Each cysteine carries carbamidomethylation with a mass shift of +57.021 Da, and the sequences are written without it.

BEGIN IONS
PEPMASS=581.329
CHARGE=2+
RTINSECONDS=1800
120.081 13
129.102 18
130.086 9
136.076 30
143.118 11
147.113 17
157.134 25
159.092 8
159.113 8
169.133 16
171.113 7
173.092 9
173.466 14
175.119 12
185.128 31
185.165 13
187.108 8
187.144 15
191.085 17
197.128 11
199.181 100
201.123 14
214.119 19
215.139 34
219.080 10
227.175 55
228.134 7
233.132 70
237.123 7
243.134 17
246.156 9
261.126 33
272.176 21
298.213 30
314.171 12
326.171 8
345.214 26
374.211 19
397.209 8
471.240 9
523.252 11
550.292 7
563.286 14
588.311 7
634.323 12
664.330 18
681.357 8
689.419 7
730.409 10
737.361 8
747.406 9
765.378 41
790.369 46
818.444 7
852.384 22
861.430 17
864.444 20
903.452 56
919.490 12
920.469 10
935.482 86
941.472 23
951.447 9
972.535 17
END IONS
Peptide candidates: {"IIAVTGPEAYK": 0.99}
Calculated monoisotopic mass: 1160.6441 Da
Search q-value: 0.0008
Matched peaks:
| m/z | ion |
|---|---|
| 199.181 | a_2 |
| 935.482 | y_9 |
| 227.175 | b_2 |
| 765.378 | y_7 |
| 136.076 | imm Y |
| 298.213 | b_3 |
| 864.444 | y_8 |
| 129.102 | y_1-H2O |
| 664.330 | y_6 |
| 147.113 | y_1 |
| 130.086 | y_1-NH3 |

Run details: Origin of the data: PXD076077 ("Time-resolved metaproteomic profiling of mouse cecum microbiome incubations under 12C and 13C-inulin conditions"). The enzyme used for digestion was trypsin. Spectra from Orbitrap Fusion, fragmentation method HCD.